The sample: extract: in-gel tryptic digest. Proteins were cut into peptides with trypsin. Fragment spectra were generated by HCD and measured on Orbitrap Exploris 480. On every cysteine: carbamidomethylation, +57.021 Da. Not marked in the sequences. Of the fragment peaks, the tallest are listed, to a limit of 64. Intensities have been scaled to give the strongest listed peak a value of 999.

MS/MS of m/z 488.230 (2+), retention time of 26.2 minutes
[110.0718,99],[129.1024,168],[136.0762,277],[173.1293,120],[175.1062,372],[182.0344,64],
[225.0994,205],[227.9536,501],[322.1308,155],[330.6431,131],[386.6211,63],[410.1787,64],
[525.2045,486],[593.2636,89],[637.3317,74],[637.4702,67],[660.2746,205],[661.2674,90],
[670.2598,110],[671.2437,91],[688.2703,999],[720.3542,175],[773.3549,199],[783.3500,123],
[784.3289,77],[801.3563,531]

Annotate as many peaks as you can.
175.1062: y2 +VG | 225.0994: b2 +SH | 410.1787: b4 +GQ | 525.2045: b5 +D | 688.2703: b6 +Y | 801.3563: b7 +L | 670.2598: b6-H2O | 671.2437: b6-NH3 | 783.3500: b7-H2O | 784.3289: b7-NH3 | 660.2746: a6 | 773.3549: a7 | 110.0718: Imm-H | 136.0762: Imm-Y

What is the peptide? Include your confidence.
SHGQDYLVG, 0.99

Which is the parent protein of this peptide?
Glutathione S-transferase A1 (Gsta1, P13745, Mus musculus), residues 142 to 150; it is shared, with other genes numbering 4.

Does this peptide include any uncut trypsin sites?
None present.

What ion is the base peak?
m/z: 688.2703 | Ion: b6 | Description: the first 6 residues (SHGQDY), charge 1+

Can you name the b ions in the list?
b2, b4, b5, b6 and b7.